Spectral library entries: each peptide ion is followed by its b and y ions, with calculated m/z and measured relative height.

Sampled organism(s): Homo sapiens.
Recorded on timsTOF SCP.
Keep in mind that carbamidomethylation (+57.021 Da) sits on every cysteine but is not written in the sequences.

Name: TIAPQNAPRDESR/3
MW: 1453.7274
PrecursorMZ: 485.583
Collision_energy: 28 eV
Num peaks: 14
215.139 74 b2
262.151 301 y2
286.176 200 b3
380.191 298 y6++
383.229 123 b4
391.194 191 y3
472.731 280 y8++
506.221 323 y4
536.760 270 y9++
585.286 999 y10++
620.805 802 y11++
677.347 203 y12++
759.374 145 y6
830.411 80 y7

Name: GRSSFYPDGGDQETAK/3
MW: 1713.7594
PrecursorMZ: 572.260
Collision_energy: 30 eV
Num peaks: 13
218.150 237 y2
319.198 368 y3
388.194 368 b4
448.240 222 y4
509.228 626 y10++
535.262 706 b5
576.299 161 y5
691.326 343 y6
698.326 999 b6
748.347 449 y7
805.369 182 y8
920.396 394 y9
1017.448 293 y10

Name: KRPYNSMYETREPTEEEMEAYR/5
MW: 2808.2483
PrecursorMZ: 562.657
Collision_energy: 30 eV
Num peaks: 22
285.203 199 b2
330.185 207 b5++
338.182 483 y2
373.701 244 b6++
409.219 999 y3
439.221 374 b7++
520.753 276 b8++
538.262 979 y4
545.319 158 b4
585.274 175 b9++
659.362 305 b5
669.302 491 y5
713.848 300 b11++
746.394 211 b6
778.370 264 b12++
798.345 142 y6
820.865 256 y13++
877.420 284 b14++
877.435 272 b7
941.941 240 b15++
1006.463 215 b16++
1136.504 73 b18++

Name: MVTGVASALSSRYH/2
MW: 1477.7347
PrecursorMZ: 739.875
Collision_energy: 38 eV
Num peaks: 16
319.140 806 y2
332.164 373 b3
389.185 566 b4
475.241 722 y3
488.254 505 b5
559.291 759 b6
562.273 397 y4
649.305 879 y5
717.360 337 b8
762.389 806 y6
830.444 674 b9
833.426 566 y7
920.458 313 y8
991.496 963 y9
1147.585 999 y11
1248.633 108 y12

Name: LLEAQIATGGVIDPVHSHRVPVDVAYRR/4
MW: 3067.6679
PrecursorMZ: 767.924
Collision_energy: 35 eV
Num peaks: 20
227.175 595 b2
332.698 999 y5++
356.218 356 b3
427.255 698 b4
537.806 630 y9++
555.314 417 b5
664.389 335 y5
668.398 547 b6
684.386 376 y11++
739.435 164 b7
779.416 404 y6
796.432 445 y13++
840.483 212 b8
894.492 294 y15++
897.504 356 b9
954.525 226 b10
975.537 322 y8
1008.548 349 y17++
1086.593 130 y19++
1115.104 445 y20++

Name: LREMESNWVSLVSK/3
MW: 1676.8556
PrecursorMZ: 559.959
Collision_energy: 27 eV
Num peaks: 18
234.145 181 y2
333.213 357 y3
373.679 430 b6++
399.235 223 b3
409.742 290 y7++
446.297 109 y4
466.764 321 y8++
523.740 347 b8++
530.276 326 b4
533.329 999 y5
573.274 316 b9++
632.398 730 y6
659.318 481 b5
746.350 357 b6
818.477 404 y7
860.393 290 b7
1046.472 228 b8
1148.595 202 y10

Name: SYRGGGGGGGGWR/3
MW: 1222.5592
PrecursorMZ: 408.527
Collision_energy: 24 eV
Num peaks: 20
238.124 535 y4++
295.146 435 y6++
361.198 685 y2
407.204 243 b3
418.220 749 y3
464.225 93 b4
475.241 999 y4
487.239 714 y11++
532.263 328 y5
568.771 592 y12++
578.268 278 b6
589.284 357 y6
635.290 264 b7
646.306 150 y7
692.311 514 b8
703.327 535 y8
749.333 293 b9
760.349 350 y9
806.354 557 b10
817.370 335 y10

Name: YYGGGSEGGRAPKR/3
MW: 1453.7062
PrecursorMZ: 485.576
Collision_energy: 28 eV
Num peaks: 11
327.134 140 b2
371.228 279 y7++
400.267 209 y3
435.749 454 y8++
471.304 266 y4
507.776 432 y10++
536.286 414 y11++
564.797 999 y12++
627.405 179 y5
646.329 366 y13++
741.448 188 y7

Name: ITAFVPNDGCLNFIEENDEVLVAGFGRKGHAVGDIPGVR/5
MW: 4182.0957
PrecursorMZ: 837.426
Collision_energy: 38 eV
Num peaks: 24
286.176 401 b3
357.201 384 y7++
428.262 696 y4
433.245 874 b4
532.313 651 b5
539.294 705 y11++
541.346 731 y5
629.366 277 b6
656.373 268 y6
709.902 696 y14++
713.394 526 y7
783.437 196 y15++
811.947 999 y16++
812.462 294 y8
847.466 348 y17++
883.500 633 y9
897.000 865 y18++
915.457 464 b9
953.542 633 y19++
1003.076 500 y20++
1020.559 170 y10
1067.598 473 y21++
1075.488 116 b10
1205.675 205 y12

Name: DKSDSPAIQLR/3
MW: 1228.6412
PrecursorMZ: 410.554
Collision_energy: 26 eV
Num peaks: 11
288.203 510 y2
315.640 423 b6++
331.161 521 b3
416.262 999 y3
446.188 554 b4
529.346 879 y4
533.220 706 b5
600.383 510 y5
630.273 510 b6
697.436 109 y6
701.310 130 b7